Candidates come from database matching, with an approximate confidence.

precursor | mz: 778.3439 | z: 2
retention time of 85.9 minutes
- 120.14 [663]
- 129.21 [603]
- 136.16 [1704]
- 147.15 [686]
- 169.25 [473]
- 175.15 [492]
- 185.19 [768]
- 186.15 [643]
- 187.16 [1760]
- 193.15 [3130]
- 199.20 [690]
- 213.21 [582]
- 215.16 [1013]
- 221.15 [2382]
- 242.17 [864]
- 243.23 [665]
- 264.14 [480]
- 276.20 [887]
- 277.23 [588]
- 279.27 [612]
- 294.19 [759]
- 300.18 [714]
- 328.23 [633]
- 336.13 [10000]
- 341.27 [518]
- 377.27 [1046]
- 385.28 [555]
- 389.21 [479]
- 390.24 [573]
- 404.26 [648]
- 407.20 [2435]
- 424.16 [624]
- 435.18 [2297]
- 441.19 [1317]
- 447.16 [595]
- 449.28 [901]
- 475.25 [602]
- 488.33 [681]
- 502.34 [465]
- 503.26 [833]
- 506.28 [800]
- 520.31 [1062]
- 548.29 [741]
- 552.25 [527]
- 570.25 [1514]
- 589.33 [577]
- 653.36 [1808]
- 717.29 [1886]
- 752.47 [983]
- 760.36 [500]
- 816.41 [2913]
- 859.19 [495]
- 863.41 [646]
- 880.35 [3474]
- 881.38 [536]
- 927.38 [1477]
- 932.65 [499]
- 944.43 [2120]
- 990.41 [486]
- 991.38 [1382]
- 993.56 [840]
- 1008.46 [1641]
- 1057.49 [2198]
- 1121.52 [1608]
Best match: GYDVLQYFEM(+15.99)M(+15.99)K - 0.99
Modified residues: oxidation on M10 and oxidation on M11
Calculated mass: 1554.6735 Da
Share of listed intensity explained: 55%
Assignments: y1 at 147.15, y2 at 294.19, y3 at 441.19, y4 at 570.25, y5 at 717.29, y6 at 880.35, y7 at 1008.46, y8 at 1121.52, b2 at 221.15, b3 at 336.13, b4 at 435.18, b5 at 548.29, y1-H2O at 129.21, y2-H2O at 276.20, y3-NH3 at 424.16, y6-NH3 at 863.41, y7-H2O at 990.41, y7-NH3 at 991.38, a2 at 193.15, a4 at 407.20, a5 at 520.31, F immonium at 120.14, Y immonium at 136.16, y6 isotope at 881.38

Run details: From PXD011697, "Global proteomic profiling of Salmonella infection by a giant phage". Sample details: organism: Salmonella enterica serovar Typhimurium; material: cells; medium: M9CA medium with glucose. The digest was prepared with trypsin. The instrument was Orbitrap Fusion Lumos. Fragments were measured at unit resolution, so match them within 0.5 m/z.